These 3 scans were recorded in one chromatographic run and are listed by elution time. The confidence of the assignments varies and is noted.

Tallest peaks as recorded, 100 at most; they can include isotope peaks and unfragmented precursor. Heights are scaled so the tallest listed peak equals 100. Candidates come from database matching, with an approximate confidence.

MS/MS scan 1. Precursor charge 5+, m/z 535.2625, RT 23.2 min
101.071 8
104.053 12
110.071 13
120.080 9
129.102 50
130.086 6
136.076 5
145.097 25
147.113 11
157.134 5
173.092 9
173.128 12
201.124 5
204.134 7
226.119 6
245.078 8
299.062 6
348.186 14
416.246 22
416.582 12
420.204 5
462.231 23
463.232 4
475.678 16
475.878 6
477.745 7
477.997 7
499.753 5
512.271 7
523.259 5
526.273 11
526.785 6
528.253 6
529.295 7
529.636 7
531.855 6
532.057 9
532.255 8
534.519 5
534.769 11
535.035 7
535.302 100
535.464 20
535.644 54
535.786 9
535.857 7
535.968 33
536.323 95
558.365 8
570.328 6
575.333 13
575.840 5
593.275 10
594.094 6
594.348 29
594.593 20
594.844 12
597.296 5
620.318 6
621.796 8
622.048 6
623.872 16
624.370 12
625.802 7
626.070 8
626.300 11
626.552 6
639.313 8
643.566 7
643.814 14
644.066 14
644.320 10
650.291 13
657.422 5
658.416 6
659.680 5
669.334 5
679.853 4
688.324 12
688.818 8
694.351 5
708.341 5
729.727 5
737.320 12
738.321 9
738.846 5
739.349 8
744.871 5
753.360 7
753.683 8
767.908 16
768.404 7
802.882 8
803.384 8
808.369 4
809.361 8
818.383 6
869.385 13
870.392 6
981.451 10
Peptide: TANKHDMVC[Propionamide]LLHEKPFSGMNGSGK
Conf.: favoured, 70%
Fragment assignments:
- imm(M), 104.053
- imm(H), 110.071
- imm(F), 120.080
- y_1-H2O, 129.102
- y_1-NH3, 130.086
- a_2, 145.097
- y_1, 147.113
- b_2, 173.092
- y_2, 204.134
- y_4, 348.186
- y_5, 462.231
- y_5 M+1, 463.232
- parent-NH3^5, 531.855
- parent-NH3^5 M+1, 532.057
- parent-NH3^5 M+2, 532.255
- y_6, 593.275
- y_7, 650.291
- y_18^3, 669.334
- y_13^2, 688.324
- y_8, 737.320
- y_8 M+1, 738.321
- y_14^2, 744.871
- y_20^3, 753.360
- y_10, 981.451

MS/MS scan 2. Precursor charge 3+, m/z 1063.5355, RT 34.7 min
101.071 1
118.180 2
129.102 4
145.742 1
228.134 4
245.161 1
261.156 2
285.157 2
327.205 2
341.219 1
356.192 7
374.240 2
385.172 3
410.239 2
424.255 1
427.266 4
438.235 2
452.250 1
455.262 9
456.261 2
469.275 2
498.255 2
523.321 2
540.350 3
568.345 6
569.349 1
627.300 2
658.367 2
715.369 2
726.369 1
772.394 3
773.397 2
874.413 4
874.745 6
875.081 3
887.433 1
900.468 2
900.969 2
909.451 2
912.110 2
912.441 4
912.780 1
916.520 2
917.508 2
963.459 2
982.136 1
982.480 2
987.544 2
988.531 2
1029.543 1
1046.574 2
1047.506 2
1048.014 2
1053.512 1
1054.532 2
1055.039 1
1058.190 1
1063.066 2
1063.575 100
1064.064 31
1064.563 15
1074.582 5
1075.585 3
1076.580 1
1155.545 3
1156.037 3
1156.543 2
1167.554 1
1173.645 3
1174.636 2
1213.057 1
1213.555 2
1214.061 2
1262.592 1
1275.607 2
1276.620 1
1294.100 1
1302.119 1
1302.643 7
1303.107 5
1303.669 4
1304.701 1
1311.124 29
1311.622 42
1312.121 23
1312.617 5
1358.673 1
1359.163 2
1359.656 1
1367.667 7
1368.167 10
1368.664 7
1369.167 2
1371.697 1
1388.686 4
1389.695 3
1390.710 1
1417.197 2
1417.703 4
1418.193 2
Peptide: AGVQVLPVDSEHNAIFQCLNGSHGGPEAVSR
Conf.: probable, 90%
Fragment assignments:
- a_2, 101.071
- b_3, 228.134
- internal GVQ, 285.157
- internal VQV, 327.205
- internal QVL, 341.219
- b_4, 356.192
- a_5, 427.266
- b_5-NH3, 438.235
- b_5, 455.262
- b_5 M+1, 456.261
- a_6, 540.350
- b_6, 568.345
- b_6 M+1, 569.349
- y_6, 658.367
- y_7, 715.369
- y_8, 772.394
- y_8 M+1, 773.397
- y_9, 909.451
- y_20^2, 1047.506
- y_20^2 M+1, 1048.014
- y_11, 1053.512
- y_22^2, 1155.545
- y_22^2 M+1, 1156.037
- y_22^2 M+2, 1156.543
- y_12, 1167.554
- y_23^2, 1213.057
- y_23^2 M+1, 1213.555
- y_23^2 M+2, 1214.061
- y_24^2, 1262.592
- y_25-H2O^2, 1302.119
- y_25^2, 1311.124
- y_25^2 M+1, 1311.622
- y_25^2 M+2, 1312.121
- y_25^2 M+3, 1312.617
- y_26-H2O^2, 1358.673
- y_26^2, 1367.667
- y_26^2 M+1, 1368.167
- y_26^2 M+2, 1368.664
- y_26^2 M+3, 1369.167
- y_27^2, 1417.197
- y_27^2 M+1, 1417.703
- y_27^2 M+2, 1418.193

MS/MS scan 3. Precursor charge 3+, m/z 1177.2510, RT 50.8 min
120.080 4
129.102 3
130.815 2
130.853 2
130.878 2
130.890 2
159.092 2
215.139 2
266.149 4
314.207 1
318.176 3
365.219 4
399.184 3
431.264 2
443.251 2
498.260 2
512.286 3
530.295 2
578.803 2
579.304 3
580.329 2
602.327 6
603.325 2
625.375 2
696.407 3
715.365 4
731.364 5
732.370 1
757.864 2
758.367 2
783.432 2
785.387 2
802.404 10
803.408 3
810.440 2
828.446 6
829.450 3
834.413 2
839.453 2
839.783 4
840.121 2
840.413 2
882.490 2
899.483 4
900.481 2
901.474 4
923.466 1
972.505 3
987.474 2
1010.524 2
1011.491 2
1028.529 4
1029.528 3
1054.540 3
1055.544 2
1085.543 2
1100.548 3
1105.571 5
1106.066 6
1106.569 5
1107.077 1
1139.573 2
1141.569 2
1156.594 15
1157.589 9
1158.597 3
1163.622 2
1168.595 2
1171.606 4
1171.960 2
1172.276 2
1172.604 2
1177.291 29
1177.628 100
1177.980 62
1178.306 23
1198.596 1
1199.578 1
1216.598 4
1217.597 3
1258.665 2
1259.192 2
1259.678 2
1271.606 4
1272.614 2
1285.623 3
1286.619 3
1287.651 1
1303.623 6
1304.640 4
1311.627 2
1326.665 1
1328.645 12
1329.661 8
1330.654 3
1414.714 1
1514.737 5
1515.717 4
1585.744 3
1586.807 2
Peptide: TLVESGQIAEGMSPP[Oxidation]AVFLAWGDPSAVAEGNLNGK as its M+1 isotope
Conf.: outside chance, 35%
Other contenders: TLVESGQIAEGMSP[Oxidation]PAVFLAWGDPSAVAEGNLNGK as its M+1 isotope (outside chance, 35%); TLVESGQIAEGM[Oxidation]SPPAVFLAWGDPSAVAEGNLNGK as its M+1 isotope (outside chance, 25%)
The peaks do not settle the modification site.
Fragment assignments (first sequence):
- imm(F), 120.080
- y_1-H2O, 129.102
- imm(W), 159.092
- b_2, 215.139
- b_3, 314.207
- y_3, 318.176
- y_4, 431.264
- b_4, 443.251
- y_12^2, 578.803
- y_12^2 M+1, 579.304
- y_6, 602.327
- y_6 M+1, 603.325
- b_7, 715.365
- y_7, 731.364
- y_7 M+1, 732.370
- y_15^2, 757.864
- y_15^2 M+1, 758.367
- y_8-NH3, 785.387
- y_8, 802.404
- y_8 M+1, 803.408
- b_8-H2O, 810.440
- b_8, 828.446
- b_8 M+1, 829.450
- b_9, 899.483
- b_9 M+1, 900.481
- y_9, 901.474
- y_18^2, 923.466
- y_10, 972.505
- b_10-H2O, 1010.524
- b_10-NH3, 1011.491
- b_10, 1028.529
- b_10 M+1, 1029.528
- b_11, 1085.543
- y_12-NH3, 1139.573
- y_12, 1156.594
- y_12 M+1, 1157.589
- y_12 M+2, 1158.597
- b_12-H2O, 1198.596
- b_12-NH3, 1199.578
- b_12, 1216.598
- b_12 M+1, 1217.597
- y_13, 1271.606
- y_13 M+1, 1272.614
- b_13-H2O, 1285.623
- b_13-H2O M+1, 1286.619
- b_13, 1303.623
- y_14-NH3, 1311.627
- y_14, 1328.645
- y_15, 1514.737
- y_16, 1585.744

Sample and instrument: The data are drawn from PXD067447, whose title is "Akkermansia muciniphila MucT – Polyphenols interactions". The specimen is from Akkermansia muciniphila ATCC BAA-835. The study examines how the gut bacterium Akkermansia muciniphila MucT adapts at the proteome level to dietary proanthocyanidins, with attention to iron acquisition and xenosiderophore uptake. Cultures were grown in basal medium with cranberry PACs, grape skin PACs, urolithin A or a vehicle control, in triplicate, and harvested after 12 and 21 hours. The sample was digested using trypsin. The instrument in this experiment was Orbitrap Exploris 480; ions were fragmented by HCD.